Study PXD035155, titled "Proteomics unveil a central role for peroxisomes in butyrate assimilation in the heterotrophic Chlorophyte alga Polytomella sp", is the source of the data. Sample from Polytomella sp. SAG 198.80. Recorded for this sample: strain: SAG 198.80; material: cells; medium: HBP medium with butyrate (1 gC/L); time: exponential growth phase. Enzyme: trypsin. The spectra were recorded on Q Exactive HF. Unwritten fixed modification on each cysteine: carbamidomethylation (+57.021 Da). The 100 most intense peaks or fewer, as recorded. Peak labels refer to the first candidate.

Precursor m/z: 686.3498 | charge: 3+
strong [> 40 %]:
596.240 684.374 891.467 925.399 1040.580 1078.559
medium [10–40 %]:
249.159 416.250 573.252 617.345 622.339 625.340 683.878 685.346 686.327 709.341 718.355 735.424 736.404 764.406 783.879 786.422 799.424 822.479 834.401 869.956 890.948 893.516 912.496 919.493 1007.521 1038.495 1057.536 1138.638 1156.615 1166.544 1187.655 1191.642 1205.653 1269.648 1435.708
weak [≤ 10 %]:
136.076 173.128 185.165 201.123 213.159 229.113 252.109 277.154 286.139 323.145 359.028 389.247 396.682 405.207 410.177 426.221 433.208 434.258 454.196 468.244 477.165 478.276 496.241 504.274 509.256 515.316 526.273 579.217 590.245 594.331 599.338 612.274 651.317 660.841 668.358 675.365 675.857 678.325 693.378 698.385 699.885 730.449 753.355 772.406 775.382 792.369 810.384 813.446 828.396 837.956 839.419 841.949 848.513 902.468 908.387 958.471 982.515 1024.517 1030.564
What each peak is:
136.076,Y immonium
249.159,a2
277.154,b2
389.247,y3
477.165,internal TMDE
504.274,y9²⁺
617.345,y6
660.841,y12²⁺
709.341,y13-H2O²⁺
718.355,y13²⁺
764.406,y7
783.879,y14²⁺
834.401,y15²⁺
890.948,y16²⁺
1007.521,y9
1078.559,y10
1191.642,y11
1435.708,y13
Best candidate: LYLTMDELADKFGNGTLR - near certain
Modifications: none | Calculated monoisotopic mass: 2056.0299 Da | Bond coverage: 11 of 17 | Measured neutral mass: 2056.028 Da | Residues the ladder does not order: L1-Y2, D10-K11, G13-G15, T16-R18